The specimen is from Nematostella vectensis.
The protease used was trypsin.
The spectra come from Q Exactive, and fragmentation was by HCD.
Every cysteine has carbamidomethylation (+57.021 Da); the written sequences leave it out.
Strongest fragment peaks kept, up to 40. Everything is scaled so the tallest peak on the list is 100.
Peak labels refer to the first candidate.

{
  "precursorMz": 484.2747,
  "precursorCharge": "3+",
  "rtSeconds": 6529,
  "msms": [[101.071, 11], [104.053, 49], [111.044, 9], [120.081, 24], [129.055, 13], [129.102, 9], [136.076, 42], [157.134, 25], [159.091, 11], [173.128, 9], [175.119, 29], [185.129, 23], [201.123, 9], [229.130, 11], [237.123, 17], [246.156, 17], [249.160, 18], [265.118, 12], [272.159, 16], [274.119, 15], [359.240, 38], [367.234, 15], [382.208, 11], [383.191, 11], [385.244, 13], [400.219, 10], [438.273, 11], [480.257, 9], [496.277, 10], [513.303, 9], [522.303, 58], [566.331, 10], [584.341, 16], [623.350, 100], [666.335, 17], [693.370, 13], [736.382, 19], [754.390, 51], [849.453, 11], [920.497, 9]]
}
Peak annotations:
101.071 Q immonium
104.053 M immonium
136.076 Y immonium
157.134 a2
173.128 internal SL-28
175.119 y1
185.129 b2
201.123 internal SL
229.130 y2-17
237.123 internal TY-28
246.156 y2
265.118 internal TY
272.159 internal SLA
359.240 y3
382.208 b4-18
383.191 b4-17
385.244 internal SLAI
400.219 b4
496.277 b5-17
513.303 b5
522.303 y4
566.331 b6-18
584.341 b6
623.350 y5
736.382 y6-18
754.390 y6
920.497 y8-18
Proposed sequence: LAQSLAIMTYIAR
Confidence in the match: firm, 99%
PTMs: none; Molecular formula: C65H111N17O18S; Monoisotopic mass: 1449.8014 Da; Bond coverage: 10 of 12; Protein match: Glutathione transferase (NEMVEDRAFT_v1g179696, A7RMA1); Residues: 64-76; Stretches of unproven order: L1-A2, Q3-S4